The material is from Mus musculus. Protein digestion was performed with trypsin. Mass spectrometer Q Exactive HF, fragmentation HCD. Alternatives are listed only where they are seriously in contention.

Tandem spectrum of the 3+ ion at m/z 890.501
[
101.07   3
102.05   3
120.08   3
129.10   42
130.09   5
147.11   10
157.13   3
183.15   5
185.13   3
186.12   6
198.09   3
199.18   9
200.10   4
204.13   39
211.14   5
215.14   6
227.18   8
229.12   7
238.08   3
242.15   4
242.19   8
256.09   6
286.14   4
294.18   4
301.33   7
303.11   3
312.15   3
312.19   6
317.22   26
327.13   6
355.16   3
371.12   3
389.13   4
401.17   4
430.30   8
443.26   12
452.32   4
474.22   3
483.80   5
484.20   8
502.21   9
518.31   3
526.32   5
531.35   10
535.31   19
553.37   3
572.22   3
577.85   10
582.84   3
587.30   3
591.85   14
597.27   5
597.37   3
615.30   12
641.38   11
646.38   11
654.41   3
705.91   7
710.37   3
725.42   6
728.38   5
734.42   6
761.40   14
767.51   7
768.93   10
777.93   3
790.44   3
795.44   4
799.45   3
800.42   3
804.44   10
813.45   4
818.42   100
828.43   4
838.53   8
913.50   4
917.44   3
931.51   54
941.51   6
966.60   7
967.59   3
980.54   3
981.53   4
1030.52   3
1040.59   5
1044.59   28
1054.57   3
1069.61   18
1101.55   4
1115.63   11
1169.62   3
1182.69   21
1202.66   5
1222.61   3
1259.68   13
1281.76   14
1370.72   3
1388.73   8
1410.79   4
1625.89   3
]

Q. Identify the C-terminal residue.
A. Lysine (K).

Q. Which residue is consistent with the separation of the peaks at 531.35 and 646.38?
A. The distance between the peaks is 115.03, which fits the residue mass of aspartate (D), 115.03.

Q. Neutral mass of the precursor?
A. Evaluating 3 × (m/z − 1.00728) gives 2668.481 Da.

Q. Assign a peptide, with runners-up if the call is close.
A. KLPLTTLAQCLVEGSAILGDDTLLGK
Estimated probability: 99%

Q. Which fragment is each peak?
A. Imm-Q at 101.07, Imm-E at 102.05, y1-H2O at 129.10, y1-NH3 at 130.09, y1 at 147.11, LA-CO internal at 157.13, LP-CO internal at 183.15, LA internal at 185.13, y2-H2O at 186.12, IL-CO internal at 199.18, AQ internal at 200.10, y2 at 204.13, LP internal at 211.14, LT internal at 215.14, IL internal at 227.18, VE internal at 229.12, b2 at 242.19, VEG internal at 286.14, PLT-H2O internal at 294.18, AQC internal at 303.11, PLT internal at 312.19, y3 at 317.22, GDDT internal at 389.13, LGDD internal at 401.17, y4 at 430.30, b4 at 452.32, b9++ at 483.80, y5 at 531.35, b10++ at 535.31, b5 at 553.37, b11-H2O++ at 582.84, b11++ at 591.85, b12++ at 641.38, y6 at 646.38, b6 at 654.41, b13++ at 705.91, b14++ at 734.42, y7 at 761.40, b7 at 767.51, b15-H2O++ at 768.93, b15++ at 777.93, b16-H2O++ at 804.44, b16++ at 813.45, y8 at 818.42, b8 at 838.53, y9-H2O at 913.50, y9 at 931.51, b9 at 966.60, y10 at 1044.59, b10 at 1069.61, y11 at 1115.63, b11 at 1182.69, y12 at 1202.66, y13 at 1259.68, b12 at 1281.76, y14-H2O at 1370.72, y14 at 1388.73, b16 at 1625.89